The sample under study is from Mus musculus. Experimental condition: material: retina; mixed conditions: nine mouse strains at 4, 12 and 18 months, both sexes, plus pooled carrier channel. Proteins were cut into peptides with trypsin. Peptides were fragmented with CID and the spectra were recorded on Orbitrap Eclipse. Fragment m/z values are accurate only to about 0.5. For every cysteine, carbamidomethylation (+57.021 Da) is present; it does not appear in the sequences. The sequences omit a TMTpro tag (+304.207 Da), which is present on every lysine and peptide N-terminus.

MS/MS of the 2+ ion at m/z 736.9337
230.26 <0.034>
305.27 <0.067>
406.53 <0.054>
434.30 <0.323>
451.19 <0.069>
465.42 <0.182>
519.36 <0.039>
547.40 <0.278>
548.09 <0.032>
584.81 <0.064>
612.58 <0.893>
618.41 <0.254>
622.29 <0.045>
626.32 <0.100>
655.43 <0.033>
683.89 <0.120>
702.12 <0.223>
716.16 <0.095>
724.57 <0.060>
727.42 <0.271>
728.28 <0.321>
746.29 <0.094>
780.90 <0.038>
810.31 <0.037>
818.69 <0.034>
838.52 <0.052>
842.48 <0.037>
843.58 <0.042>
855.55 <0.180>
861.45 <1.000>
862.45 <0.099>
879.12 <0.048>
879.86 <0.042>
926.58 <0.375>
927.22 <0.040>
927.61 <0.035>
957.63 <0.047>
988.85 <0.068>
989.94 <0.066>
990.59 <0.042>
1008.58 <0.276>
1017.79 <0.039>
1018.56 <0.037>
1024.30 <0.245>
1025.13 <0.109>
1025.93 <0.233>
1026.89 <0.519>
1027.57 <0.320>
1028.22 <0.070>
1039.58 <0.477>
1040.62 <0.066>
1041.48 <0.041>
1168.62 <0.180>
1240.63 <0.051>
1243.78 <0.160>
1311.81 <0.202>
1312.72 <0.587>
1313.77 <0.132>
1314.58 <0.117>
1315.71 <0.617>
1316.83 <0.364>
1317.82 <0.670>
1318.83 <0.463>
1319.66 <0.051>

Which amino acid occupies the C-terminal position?
K, lysine.

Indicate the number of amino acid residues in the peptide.
A total of 7 residues.

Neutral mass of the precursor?
Neutral mass: 1471.853 Da; formula: (m/z − 1.00728) × 2.

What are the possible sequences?
EIAQEFK, 95%

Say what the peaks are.
y3 +EFK at 727.42, y4 +Q at 855.55, y5 +A at 926.58, y6 +I at 1039.58, b1 +E at 434.30, b2 +I at 547.40, b3 +A at 618.41, y4-NH3 at 838.52, a2 at 519.36, precursor-H2O 2+ at 728.28, y6 M+1 at 1040.62

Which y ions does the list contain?
y3, y4, y5 and y6.

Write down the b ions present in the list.
b1, b2 and b3.